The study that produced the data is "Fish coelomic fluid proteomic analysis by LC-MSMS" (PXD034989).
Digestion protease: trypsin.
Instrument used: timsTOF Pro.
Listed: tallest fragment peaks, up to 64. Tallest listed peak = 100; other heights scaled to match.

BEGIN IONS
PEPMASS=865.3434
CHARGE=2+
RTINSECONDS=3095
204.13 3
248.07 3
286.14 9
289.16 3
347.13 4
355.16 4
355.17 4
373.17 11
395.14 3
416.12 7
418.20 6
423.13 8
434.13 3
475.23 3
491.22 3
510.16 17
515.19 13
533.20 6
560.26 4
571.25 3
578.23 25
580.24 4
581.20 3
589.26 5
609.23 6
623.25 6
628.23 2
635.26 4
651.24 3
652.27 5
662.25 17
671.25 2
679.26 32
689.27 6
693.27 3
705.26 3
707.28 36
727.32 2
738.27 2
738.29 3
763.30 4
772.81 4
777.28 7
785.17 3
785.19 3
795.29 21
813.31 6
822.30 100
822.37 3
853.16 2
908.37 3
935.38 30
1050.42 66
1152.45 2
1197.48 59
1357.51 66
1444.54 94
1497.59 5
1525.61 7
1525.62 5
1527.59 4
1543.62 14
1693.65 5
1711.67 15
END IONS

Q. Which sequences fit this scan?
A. DAVSC[+57.0215]FDIDEC[+57.0215]EGGR, 99%

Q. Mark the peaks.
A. 286.14 b3 | 289.16 y3 | 347.13 internal VSC[+57.0215] | 355.16 b4-H2O | 373.17 b4 | 395.14 internal SC[+57.0215]F | 418.20 y4 | 423.13 internal C[+57.0215]FD | 510.16 internal SC[+57.0215]FD | 515.19 b5-H2O | 533.20 b5 | 578.23 y5 | 662.25 b6-H2O | 679.26 y11++ | 689.27 y6-H2O | 707.28 y6 | 763.30 y13-H2O++ | 777.28 b7-H2O | 795.29 b7 | 822.30 y7 | 908.37 b8 | 935.38 y8 | 1050.42 y9 | 1152.45 b10 | 1197.48 y10 | 1357.51 y11 | 1444.54 y12 | 1525.61 y13-H2O | 1543.62 y13

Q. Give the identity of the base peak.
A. m/z 822.30 is assigned as y7, that is, the last 7 residues (DECEGGR), charge 1+.

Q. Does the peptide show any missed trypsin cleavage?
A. No.